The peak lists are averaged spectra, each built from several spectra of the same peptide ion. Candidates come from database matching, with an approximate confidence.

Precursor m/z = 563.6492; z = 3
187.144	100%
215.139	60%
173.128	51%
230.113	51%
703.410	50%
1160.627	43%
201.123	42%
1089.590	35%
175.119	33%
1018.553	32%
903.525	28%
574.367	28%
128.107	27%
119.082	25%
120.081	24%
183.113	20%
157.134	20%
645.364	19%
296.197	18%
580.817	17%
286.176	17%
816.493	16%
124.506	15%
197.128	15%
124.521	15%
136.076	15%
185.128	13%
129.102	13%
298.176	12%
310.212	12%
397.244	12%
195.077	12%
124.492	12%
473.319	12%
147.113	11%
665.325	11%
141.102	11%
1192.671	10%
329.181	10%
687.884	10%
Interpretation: TQVAPPGVTAHVVDVAK (strong)
Modifications: none
Formula: C75H125N21O23
Cleavages seen: 5 of 16
Source protein: PTS system mannose-specific EIIAB component (manX, P69797)
Position in protein: 209-225
Organism: Escherichia coli
Residues the ladder does not order: T1-Q2, P6-A16
Interpreted peaks: 129.102 y1-H2O; 147.113 y1; 201.123 y2-NH3; 230.113 b2; 329.181 b3; 645.364 y13²⁺; 1192.671 y12

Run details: The sample is from Escherichia coli. The data were collected using HCD fragmentation.